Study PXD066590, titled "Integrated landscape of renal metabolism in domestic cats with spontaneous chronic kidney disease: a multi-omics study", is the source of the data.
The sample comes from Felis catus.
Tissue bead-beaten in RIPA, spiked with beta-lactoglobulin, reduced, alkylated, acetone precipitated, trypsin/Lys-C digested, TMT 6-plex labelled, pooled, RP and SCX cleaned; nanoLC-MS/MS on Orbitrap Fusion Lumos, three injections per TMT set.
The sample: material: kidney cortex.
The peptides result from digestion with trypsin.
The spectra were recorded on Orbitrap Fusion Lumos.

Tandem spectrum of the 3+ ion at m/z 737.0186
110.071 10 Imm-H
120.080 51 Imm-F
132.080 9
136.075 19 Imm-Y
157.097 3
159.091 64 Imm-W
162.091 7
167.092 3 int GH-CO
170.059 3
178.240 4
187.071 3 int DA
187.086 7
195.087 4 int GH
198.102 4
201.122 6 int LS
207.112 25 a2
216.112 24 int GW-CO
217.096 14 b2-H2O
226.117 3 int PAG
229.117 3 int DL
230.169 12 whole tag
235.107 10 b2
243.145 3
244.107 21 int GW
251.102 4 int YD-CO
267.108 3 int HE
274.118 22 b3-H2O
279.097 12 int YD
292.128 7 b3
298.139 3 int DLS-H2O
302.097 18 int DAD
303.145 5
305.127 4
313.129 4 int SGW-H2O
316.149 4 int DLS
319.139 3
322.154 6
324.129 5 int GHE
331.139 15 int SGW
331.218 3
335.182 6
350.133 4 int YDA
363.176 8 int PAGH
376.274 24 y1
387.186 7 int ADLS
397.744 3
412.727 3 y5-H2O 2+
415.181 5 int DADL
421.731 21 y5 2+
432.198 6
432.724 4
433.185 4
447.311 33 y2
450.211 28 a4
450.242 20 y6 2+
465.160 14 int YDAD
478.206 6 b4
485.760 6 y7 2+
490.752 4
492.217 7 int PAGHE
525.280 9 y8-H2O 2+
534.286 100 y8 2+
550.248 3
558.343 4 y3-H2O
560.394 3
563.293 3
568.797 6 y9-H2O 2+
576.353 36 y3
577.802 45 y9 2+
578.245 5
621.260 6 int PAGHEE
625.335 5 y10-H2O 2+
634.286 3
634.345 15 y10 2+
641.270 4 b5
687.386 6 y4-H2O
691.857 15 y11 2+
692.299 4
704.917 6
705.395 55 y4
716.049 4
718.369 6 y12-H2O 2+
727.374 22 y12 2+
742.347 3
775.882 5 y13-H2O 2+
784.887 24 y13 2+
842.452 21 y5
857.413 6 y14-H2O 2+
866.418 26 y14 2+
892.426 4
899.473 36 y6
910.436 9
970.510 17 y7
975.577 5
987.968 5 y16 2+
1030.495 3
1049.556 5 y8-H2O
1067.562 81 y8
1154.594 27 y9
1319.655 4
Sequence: FSGWYDADLSPAGHEEAK[TMT6plex] - confident
Mods: a TMT 6/10/11-plex tag on K18
Theoretical neutral mass: 2208.0327 Da
Explained intensity: 89%
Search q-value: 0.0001
Species: Felis catus
Precursor neutral mass: 2208.034 Da